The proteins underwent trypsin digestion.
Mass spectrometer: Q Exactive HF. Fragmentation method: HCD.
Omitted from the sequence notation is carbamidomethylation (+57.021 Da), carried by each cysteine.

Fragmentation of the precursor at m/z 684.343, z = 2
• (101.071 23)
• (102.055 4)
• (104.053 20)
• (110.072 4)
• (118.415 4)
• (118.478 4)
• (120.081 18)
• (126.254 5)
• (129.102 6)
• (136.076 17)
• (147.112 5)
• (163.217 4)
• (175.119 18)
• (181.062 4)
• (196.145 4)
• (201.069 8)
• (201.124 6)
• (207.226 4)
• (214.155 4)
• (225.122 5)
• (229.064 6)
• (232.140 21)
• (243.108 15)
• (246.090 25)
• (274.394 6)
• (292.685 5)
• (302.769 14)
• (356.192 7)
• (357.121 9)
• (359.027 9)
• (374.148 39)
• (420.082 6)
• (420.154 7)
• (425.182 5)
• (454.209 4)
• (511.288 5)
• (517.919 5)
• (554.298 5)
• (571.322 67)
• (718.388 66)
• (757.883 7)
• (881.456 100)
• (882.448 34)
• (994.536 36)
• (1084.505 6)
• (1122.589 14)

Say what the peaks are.
y_1+ = 175.119, y_2+ = 232.140, y_5+ = 571.322, y_6+ = 718.388, y_7+ = 881.456, y_8+ = 994.536, y_9+ = 1122.589, b_2+ = 246.090, b_3+ = 374.148, y_5-NH3+ = 554.298, b_2-NH3+ = 229.064, b_3-NH3+ = 357.121, int(NQ) = 243.108, int(NQL) = 356.192, imm. Q = 101.071, imm. E = 102.055, imm. M = 104.053, imm. F = 120.081, imm. Y = 136.076

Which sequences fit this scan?
* MNQLYFPLEGR, almost certain, 99%